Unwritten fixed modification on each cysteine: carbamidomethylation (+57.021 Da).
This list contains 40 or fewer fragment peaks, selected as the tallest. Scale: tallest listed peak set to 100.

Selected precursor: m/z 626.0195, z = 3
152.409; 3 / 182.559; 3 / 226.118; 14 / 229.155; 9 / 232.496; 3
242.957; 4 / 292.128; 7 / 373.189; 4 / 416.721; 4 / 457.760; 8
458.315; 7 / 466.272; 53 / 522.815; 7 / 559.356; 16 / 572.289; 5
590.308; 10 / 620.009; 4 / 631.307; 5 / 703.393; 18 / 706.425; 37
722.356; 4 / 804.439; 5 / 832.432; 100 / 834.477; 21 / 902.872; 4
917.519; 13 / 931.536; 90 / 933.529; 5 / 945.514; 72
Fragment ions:
* 226.118 = int. PQ
* 373.189 = int. PQF
* 416.721 = b7^2
* 457.760 = y8-17^2
* 458.315 = y4
* 466.272 = y8^2
* 522.815 = y9^2
* 559.356 = y5
* 572.289 = b5-18
* 590.308 = b5
* 620.009 = precursor-18^3
* 703.393 = b6
* 706.425 = y6
* 804.439 = a7
* 832.432 = b7
* 834.477 = y7
* 917.519 = a8
* 931.536 = y8
* 945.514 = b8
Possible identities:
  RFQASIELPQFTALVR 99%
Mods: none
Elemental formula: C86H138N24O23
Precursor mass error: +0.0 ppm
Matched intensity: 91%
Cleavages seen: 8 of 15
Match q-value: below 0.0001
Source protein: Uncharacterized protein (FEAC_14270, A0A0D8FU33)
Species: Ferrimicrobium acidiphilum
Measured neutral mass: 1875.037 Da
Order taken from the database: R1-S5, A13-R16

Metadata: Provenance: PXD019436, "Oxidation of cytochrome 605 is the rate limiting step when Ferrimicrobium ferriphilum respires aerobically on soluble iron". Species sampled: Ferrimicrobium acidiphilum DSM 19497. The sample: strain: DSM 19497; material: cells. Proteins were subjected to digestion with trypsin. MS instrument: Orbitrap Fusion | fragmentation: HCD.